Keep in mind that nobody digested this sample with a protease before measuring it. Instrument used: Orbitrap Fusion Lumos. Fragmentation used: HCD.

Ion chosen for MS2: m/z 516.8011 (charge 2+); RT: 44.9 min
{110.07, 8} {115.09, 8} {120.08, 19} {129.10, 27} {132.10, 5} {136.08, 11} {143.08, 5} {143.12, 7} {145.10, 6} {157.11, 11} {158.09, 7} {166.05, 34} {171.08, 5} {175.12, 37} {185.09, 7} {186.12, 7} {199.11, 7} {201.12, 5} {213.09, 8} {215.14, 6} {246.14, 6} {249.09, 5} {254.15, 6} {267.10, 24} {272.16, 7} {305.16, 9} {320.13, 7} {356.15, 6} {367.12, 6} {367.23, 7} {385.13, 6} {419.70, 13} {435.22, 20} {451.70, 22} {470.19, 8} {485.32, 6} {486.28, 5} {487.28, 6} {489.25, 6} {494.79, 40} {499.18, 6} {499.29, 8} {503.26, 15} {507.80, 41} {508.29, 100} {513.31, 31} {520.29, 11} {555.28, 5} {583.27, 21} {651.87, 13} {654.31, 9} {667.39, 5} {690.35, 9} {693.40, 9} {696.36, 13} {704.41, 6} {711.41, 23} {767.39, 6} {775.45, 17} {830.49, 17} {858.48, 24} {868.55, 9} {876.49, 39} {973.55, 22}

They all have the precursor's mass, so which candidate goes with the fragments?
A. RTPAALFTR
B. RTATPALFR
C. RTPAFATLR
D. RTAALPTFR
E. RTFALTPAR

Select D (RTAALPTFR). A count of matched b and y ions gives 4 for A, 6 for B, 4 for C, 8 for D and 4 for E.

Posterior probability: 99%
Identified fragments:
mz,ion
115.09,AA-28 internal
120.08,immonium F
143.08,AA internal
157.11,y1-18
158.09,y1-17
175.12,y1
199.11,PT internal
305.16,y2-17
485.32,a5
503.26,y4-17
507.80,prec-18(2+)
508.29,prec-17(2+)
513.31,b5
520.29,y4
693.40,b7-18
704.41,y6
711.41,b7
775.45,y7
830.49,a8
858.48,b8
876.49,y8